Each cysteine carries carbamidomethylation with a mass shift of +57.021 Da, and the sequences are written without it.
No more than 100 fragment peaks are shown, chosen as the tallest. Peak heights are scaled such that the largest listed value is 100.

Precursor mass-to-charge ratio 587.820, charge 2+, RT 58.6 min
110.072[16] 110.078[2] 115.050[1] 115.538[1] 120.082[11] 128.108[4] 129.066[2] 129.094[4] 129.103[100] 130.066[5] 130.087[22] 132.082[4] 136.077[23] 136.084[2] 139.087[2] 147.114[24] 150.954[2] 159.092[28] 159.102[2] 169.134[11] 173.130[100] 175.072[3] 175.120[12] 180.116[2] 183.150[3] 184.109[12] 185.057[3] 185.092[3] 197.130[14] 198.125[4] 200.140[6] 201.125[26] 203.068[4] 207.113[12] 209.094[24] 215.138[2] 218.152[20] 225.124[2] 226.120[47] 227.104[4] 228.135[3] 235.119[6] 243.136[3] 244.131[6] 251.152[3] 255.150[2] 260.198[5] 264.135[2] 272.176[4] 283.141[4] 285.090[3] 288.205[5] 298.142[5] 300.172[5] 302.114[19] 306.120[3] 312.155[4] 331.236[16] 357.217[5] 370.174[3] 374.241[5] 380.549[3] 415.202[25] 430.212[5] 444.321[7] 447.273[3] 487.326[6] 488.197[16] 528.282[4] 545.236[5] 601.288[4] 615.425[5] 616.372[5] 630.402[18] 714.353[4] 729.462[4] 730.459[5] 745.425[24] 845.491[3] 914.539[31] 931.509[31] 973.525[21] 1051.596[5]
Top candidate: DKWDWLLAK (99%)
Modifications: none; Molecular formula: C57H83N13O14; From protein: Polyunsaturated fatty acid lipoxygenase ALOX15B (ALOX15B, O15296); Observed mass: 1173.625 Da; Order not shown by the fragments: D1-K2
Fragment ions:
m/z 147.114: y1
m/z 218.152: y2
m/z 331.236: y3
m/z 444.321: y4
m/z 630.402: y5
m/z 745.425: y6
m/z 931.509: y7
m/z 244.131: b2
m/z 430.212: b3
m/z 545.236: b4
m/z 129.103: y1-H2O
m/z 130.087: y1-NH3
m/z 200.140: y2-H2O
m/z 201.125: y2-NH3
m/z 226.120: b2-H2O
m/z 227.104: b2-NH3
m/z 415.202: internal-DWL
m/z 488.197: internal-WDW
m/z 528.282: internal-DWLL
m/z 159.092: imm W

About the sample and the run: The specimen is from Homo sapiens. Fragmentation technique: HCD.